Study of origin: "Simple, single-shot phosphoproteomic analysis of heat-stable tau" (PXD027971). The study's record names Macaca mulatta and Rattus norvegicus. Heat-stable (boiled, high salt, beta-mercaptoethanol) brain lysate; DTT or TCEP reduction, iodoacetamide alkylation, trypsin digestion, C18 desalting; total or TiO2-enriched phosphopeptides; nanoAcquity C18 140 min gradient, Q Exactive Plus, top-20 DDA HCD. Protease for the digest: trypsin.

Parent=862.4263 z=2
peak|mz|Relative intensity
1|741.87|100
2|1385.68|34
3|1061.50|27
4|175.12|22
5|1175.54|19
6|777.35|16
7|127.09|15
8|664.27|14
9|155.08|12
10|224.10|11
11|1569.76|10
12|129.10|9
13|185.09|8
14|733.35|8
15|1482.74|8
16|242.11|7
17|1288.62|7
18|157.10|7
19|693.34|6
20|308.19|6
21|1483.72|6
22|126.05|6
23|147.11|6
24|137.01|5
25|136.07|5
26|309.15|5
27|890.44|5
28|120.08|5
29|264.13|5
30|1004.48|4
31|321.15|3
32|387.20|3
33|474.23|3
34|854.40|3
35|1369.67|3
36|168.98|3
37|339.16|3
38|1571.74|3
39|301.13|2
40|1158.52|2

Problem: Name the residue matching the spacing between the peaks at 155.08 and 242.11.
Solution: The spacing of 87.03 matches serine (S), whose residue mass is 87.03.

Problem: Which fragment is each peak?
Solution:
175.12	y_1 +R
387.20	y_3 +PD
474.23	y_4 +S
664.27	y_6 +SC
777.35	y_7 +L
890.44	y_8 +I
1004.48	y_9 +N
1061.50	y_10 +G
1175.54	y_11 +N
1288.62	y_12 +L
1385.68	y_13 +P
693.34	y_13(2+)
1482.74	y_14 +P
741.87	y_14(2+)
1569.76	y_15 +S
155.08	b_2 +GP
242.11	b_3 +S
339.16	b_4 +P
1158.52	y_11-17
733.35	y_14-17(2+)
224.10	b_3-18
321.15	b_4-18
127.09	a_2
157.10	internal PS-28
185.09	internal PS
308.19	internal PPL

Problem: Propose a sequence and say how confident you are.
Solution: GPSPPLNGNILSCSPDR
Estimated confidence: confident
Alternative assignments: none

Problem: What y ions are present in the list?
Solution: y1, y3, y4, y6, y7, y8, y9, y10, y11, y12, y13, y14 and y15.

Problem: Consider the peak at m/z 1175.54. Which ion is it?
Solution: m/z 1175.54 is y_11: the last 11 residues (NGNILSCSPDR), charge 1+.

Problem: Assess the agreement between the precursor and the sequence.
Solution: We calculate m/z 862.4252, so the error is +1.2 ppm.